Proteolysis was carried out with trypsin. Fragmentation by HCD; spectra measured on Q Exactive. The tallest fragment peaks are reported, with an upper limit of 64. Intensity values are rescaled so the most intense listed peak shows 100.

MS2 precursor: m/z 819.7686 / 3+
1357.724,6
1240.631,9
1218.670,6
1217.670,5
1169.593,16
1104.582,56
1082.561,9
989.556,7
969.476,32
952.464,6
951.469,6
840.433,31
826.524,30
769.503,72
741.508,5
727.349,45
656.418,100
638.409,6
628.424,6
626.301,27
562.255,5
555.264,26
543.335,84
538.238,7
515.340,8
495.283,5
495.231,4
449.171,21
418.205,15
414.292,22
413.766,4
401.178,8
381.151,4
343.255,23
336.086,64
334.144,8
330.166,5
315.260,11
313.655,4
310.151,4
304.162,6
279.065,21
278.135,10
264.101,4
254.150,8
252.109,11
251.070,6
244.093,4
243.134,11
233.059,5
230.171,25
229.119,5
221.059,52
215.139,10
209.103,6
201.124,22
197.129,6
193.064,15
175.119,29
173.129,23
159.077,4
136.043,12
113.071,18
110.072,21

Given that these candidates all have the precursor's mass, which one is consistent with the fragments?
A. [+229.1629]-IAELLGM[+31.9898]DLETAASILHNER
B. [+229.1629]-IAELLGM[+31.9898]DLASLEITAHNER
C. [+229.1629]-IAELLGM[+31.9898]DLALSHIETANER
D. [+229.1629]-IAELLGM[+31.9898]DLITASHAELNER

Best fit: B
For the b and y ions, the match counts are 15 for A, 22 for B, 15 for C and 13 for D.

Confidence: 90%
Fragment ions:
- imm. H, 110.072
- int AS, 159.077
- int SL-CO, 173.129
- y1, 175.119
- int GM[+31.9898]-CO, 193.064
- int IT-H2O, 197.129
- int SL, 201.124
- int AH, 209.103
- int IT, 215.139
- int GM[+31.9898], 221.059
- int DL, 229.119
- whole tag, 230.171
- int EL, 243.134
- int NE, 244.093
- int M[+31.9898]D-CO, 251.070
- int HN, 252.109
- y4^2, 278.135
- int M[+31.9898]D, 279.065
- y2, 304.162
- int TAH, 310.151
- y5^2, 313.655
- a1, 315.260
- int SLE, 330.166
- int LGM[+31.9898], 334.144
- int GM[+31.9898]D, 336.086
- b1, 343.255
- int HNE, 381.151
- y3-NH3, 401.178
- b2, 414.292
- y3, 418.205
- int LGM[+31.9898]D, 449.171
- a3, 515.340
- y4-NH3, 538.238
- b3, 543.335
- y4, 555.264
- y5, 626.301
- a4, 628.424
- b4-H2O, 638.409
- b4, 656.418
- y6, 727.349
- a5, 741.508
- b5, 769.503
- b6, 826.524
- y7, 840.433
- y8-H2O, 951.469
- y8-H2O 13C, 952.464
- y8, 969.476
- b7, 989.556
- y9, 1082.561
- b8, 1104.582
- y10, 1169.593
- b9, 1217.670
- b9 13C, 1218.670
- y11, 1240.631
- b11-H2O, 1357.724